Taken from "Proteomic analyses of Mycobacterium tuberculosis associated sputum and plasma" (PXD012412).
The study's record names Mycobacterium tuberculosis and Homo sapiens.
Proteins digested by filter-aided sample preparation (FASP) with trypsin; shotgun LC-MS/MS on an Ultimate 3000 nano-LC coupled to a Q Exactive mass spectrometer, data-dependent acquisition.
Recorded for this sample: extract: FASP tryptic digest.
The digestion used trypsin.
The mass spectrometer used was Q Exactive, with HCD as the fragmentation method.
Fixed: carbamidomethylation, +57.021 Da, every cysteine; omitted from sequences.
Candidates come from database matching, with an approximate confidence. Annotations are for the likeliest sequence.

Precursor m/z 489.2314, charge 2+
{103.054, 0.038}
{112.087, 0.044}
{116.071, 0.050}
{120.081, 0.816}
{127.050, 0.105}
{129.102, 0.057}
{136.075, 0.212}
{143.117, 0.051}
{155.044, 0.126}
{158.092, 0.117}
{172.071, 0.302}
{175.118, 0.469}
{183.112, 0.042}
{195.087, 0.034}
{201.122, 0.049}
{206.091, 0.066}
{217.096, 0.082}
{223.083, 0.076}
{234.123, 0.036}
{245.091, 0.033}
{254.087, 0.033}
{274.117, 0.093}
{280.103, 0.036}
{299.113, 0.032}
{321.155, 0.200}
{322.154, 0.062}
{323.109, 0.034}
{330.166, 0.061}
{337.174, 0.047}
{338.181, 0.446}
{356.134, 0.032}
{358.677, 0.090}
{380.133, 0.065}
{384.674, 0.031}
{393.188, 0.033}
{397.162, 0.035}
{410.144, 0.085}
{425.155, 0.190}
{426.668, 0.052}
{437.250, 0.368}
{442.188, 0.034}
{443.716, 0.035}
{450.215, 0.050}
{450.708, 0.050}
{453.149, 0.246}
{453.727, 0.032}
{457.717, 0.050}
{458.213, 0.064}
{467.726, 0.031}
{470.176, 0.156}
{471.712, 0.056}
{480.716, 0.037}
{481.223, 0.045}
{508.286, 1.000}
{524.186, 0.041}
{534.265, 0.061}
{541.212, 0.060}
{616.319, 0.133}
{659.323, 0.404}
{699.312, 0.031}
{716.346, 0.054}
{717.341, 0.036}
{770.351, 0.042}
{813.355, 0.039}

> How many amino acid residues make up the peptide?
A total of 9 residues.

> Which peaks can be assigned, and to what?
112.087: imm R-NH3, 155.044: b2-NH3, 158.092: y1-NH3, 172.071: b2, 175.118: y1, 322.154: y2, 393.188: y3, 480.716: precursor-NH3^2, 481.223: precursor-NH3^2 13C

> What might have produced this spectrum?
NGGAERAM(ox)R (confidence 95%)

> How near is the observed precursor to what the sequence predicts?
Error in ppm: -2.7 (calculated m/z 489.2327).

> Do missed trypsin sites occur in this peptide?
1 missed: after R6.